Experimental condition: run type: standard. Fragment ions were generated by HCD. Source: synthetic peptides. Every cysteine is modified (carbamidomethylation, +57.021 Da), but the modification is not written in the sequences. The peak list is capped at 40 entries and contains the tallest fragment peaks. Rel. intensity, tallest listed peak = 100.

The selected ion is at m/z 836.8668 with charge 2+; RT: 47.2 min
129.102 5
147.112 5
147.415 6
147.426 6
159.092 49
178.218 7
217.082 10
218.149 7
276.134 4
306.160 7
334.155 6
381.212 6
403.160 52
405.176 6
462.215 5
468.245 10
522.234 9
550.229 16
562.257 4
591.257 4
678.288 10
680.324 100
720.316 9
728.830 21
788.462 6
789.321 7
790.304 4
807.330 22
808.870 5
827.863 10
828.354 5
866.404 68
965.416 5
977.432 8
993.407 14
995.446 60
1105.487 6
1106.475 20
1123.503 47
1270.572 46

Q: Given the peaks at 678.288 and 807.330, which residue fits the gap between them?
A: Peak-to-peak difference 129.042; matches glutamate (E), residue mass 129.043.

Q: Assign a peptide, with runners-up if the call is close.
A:
1. TDWFQEWPDSYAK: confident, 99%

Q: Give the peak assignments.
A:
* 129.102 = y1-H2O
* 147.112 = y1
* 159.092 = W immonium
* 217.082 = b2
* 218.149 = y2
* 276.134 = int. FQ
* 306.160 = int. WF-CO
* 334.155 = int. WF
* 381.212 = y3
* 403.160 = b3
* 405.176 = int. FQE
* 462.215 = int. WFQ
* 468.245 = y4
* 522.234 = a4
* 550.229 = b4
* 562.257 = y9^2+
* 591.257 = int. WFQE
* 678.288 = b5
* 680.324 = y6
* 720.316 = y11-NH3^2+
* 728.830 = y11^2+
* 789.321 = b6-H2O
* 790.304 = b6-NH3
* 807.330 = b6
* 827.863 = prec-H2O^2+
* 828.354 = prec-NH3^2+
* 866.404 = y7
* 965.416 = a7
* 977.432 = y8-H2O
* 993.407 = b7
* 995.446 = y8
* 1105.487 = y9-H2O
* 1106.475 = y9-NH3
* 1123.503 = y9
* 1270.572 = y10

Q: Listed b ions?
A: b2, b3, b4, b5, b6 and b7.

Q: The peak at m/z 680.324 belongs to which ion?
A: The ion at m/z 680.324 is y6, corresponding to the last 6 residues (PDSYAK), charge 1+.

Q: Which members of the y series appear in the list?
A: y1, y2, y3, y4, y6, y7, y8, y9, y10 and y11.

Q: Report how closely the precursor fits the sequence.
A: The theoretical value, m/z 836.8675, yields a relative error of -0.9 ppm.